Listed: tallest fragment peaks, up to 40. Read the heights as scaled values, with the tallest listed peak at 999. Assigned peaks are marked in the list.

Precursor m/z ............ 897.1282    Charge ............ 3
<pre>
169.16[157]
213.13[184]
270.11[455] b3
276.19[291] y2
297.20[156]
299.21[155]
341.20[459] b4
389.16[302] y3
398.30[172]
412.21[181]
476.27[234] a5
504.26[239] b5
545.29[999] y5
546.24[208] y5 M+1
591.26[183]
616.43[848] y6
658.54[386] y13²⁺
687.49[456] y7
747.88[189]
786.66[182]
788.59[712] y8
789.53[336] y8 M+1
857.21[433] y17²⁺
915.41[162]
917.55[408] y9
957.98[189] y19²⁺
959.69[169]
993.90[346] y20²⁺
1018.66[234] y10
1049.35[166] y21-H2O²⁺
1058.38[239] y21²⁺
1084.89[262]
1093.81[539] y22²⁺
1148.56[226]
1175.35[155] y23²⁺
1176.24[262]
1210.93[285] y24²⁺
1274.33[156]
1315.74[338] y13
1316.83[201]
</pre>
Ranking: {"GVIAYAEASDPAKTPAETETAAGVLTR": "almost certain, 99%"}
Modifications: none | Chemical formula: C116H189N31O42 | Calculated mass: 2688.3606 Da | Precursor error: +0.8 ppm | Matched intensity: 76% | Bonds covered: 16 of 26 | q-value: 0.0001 | Protein's organism: Methylorubrum extorquens | Order not fixed by the main ion series: G1-I3, S9-D10, P11-T14, P15-E17, G23-V24, T26-R27

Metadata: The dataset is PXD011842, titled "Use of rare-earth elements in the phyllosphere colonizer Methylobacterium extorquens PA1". This sample is of Methylorubrum extorquens PA1 origin. Sample details: strain: PA1; material: bacterial cells; setting: in planta (Arabidopsis thaliana phyllosphere). The protease here was trypsin. Which instrument and fragmentation? Orbitrap Fusion and HCD. Low-resolution MS/MS; allow 0.5 m/z on fragment masses.